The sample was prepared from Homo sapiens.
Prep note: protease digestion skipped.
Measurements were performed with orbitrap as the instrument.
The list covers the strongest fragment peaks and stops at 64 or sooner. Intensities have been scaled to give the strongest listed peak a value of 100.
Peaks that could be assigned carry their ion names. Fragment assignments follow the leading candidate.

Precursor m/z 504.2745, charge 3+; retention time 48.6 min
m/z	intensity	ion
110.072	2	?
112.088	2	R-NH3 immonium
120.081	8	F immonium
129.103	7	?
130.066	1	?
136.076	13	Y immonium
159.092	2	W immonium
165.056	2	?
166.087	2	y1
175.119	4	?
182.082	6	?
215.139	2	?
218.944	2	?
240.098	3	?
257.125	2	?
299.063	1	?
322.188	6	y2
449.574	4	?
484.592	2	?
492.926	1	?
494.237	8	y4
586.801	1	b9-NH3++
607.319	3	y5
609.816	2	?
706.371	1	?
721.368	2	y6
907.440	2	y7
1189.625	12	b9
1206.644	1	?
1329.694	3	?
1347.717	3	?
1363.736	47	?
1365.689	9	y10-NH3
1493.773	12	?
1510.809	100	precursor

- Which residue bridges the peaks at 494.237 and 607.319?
  The spacing comes out at 113.082. That corresponds to leucine or isoleucine (L/I), residue mass 113.084.

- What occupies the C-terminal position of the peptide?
  The residue is phenylalanine (F).

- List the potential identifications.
  KYRRWNIGDRF 0.99

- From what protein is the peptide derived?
  PH-interacting protein (PHIP, Q8WWQ0), residues 1062 to 1072.

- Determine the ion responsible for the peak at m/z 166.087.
  At m/z 166.087 the ion is y1, which denotes the last residue (F), charge 1+.

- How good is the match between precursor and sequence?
  +4.2 ppm, based on a calculated m/z of 504.2724.